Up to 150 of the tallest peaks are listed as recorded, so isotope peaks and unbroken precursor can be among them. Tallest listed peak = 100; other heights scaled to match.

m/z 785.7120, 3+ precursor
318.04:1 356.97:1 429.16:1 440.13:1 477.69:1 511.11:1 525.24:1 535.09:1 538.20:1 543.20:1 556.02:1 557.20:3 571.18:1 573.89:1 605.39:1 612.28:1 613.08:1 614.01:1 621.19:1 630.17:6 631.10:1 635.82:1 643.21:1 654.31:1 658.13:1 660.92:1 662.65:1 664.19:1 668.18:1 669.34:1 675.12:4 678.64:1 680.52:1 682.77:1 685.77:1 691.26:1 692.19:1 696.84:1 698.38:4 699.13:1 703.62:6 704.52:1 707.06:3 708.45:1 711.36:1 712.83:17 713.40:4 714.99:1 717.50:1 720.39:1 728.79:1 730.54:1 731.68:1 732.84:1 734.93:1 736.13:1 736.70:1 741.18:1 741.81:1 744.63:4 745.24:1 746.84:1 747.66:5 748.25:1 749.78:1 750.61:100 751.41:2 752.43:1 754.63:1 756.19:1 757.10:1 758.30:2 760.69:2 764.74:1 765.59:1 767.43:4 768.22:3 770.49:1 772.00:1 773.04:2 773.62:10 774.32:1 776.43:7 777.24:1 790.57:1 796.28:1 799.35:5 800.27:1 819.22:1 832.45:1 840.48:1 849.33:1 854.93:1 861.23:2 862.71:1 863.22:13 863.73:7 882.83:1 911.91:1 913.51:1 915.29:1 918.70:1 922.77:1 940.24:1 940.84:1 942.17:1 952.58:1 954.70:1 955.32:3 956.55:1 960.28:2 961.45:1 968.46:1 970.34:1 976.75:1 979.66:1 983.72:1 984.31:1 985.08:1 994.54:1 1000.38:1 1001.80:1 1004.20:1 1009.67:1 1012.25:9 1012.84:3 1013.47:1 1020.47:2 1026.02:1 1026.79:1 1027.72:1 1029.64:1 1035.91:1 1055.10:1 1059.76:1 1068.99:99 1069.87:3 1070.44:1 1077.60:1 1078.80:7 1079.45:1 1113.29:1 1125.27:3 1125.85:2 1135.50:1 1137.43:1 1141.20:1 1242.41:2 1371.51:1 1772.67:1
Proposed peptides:
  VVVCQEHSCKPGQVCQPSGGILS: 0.99
Molecular formula: C98H163N29O32S3
Monoisotopic mass: 2354.1181 Da
Mass error: -1.7 ppm
Explained intensity: 63%
Bond coverage: 9 of 22
Protein's organism: Homo sapiens
Specificity: one end was not made by the enzyme
Peak assignments: b10++ = 557.20 | b13++ = 698.38 | b21+++ = 712.83 | b22+++ = 750.61 | y8 = 758.30 | a7 = 767.43 | b15++ = 799.35 | y9 = 861.23 | b16++ = 863.22 | b18++ = 955.32 | y10 = 960.28 | y10 M+1 = 961.45 | b20++ = 1012.25 | b21++ = 1068.99 | y13 = 1242.41

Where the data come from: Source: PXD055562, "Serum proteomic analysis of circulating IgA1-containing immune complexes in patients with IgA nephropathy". Species: Homo sapiens. Enzymatic digestion was performed using trypsin. Mass spectrometer used: LTQ Orbitrap Velos. Fragment masses are of low resolution, good to about 0.5 m/z.